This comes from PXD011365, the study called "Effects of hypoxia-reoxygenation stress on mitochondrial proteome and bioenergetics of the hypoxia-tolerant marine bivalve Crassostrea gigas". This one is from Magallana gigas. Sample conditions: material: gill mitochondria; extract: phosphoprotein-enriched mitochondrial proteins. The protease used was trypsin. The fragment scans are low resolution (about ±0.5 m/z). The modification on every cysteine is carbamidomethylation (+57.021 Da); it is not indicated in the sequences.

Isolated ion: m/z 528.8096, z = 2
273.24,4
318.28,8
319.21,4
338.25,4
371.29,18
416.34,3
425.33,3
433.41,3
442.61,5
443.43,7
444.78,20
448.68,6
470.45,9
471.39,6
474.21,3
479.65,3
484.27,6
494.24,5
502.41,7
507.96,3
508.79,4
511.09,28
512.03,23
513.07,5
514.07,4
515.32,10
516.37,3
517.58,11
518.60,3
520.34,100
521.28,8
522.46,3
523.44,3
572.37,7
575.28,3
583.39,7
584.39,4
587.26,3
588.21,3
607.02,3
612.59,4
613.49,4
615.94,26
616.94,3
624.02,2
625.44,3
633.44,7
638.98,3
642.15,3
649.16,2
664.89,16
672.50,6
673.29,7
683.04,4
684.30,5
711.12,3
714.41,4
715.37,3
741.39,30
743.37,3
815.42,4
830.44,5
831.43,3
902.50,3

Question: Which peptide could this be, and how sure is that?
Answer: GPSTMLPLLK - 98%

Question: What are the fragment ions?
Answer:
* 470.45 = y4+
* 474.21 = b5+
* 583.39 = y5+
* 587.26 = b6+
* 684.30 = b7+
* 714.41 = y6+
* 815.42 = y7+
* 902.50 = y8+

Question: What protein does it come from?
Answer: Hcy-binding domain-containing protein (A0A8W8LQ87), residues 246 to 255 (shared; other genes: 5).